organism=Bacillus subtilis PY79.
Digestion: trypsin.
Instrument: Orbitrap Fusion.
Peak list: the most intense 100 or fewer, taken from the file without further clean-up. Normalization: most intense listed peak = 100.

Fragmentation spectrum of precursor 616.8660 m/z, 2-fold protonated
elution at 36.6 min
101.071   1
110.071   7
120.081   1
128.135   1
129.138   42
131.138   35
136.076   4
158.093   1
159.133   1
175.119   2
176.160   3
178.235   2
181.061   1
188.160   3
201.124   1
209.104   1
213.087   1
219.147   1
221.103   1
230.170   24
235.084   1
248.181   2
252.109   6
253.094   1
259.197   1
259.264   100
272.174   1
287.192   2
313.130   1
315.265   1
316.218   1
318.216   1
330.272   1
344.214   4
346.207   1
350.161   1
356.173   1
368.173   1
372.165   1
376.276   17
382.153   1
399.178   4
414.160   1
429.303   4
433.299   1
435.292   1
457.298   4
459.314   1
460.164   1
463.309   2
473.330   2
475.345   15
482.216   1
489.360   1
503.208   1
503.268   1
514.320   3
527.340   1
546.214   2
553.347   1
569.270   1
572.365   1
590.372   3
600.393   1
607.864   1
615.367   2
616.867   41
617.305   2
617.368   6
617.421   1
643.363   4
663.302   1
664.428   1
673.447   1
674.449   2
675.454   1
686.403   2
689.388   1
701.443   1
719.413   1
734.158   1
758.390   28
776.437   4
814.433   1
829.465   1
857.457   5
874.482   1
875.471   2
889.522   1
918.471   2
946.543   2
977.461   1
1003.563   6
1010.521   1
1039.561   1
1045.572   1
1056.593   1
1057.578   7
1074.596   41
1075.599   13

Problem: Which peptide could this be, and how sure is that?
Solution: [TMT6plex]-GGLGEDVK[TMT6plex]
Conf.: 99%

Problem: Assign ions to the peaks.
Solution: 128.135 (tag reporter) | 129.138 (tag reporter) | 131.138 (tag reporter) | 230.170 (whole tag) | 259.197 (a1) | 287.192 (b1) | 316.218 (a2) | 344.214 (b2) | 376.276 (y1) | 429.303 (a3) | 457.298 (b3) | 475.345 (y2) | 514.320 (b4) | 572.365 (y3-H2O) | 590.372 (y3) | 607.864 (prec-H2O++) | 615.367 (a5) | 616.867 (prec++) | 617.368 (prec++ M+1) | 643.363 (b5) | 719.413 (y4) | 758.390 (b6) | 776.437 (y5) | 829.465 (a7) | 857.457 (b7) | 889.522 (y6) | 946.543 (y7)

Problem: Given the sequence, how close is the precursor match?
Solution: The calculated value is m/z 616.8662, and the resulting error is -0.3 ppm.

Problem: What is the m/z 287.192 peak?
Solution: m/z 287.192, ion b1, the first residue (G), charge 1+.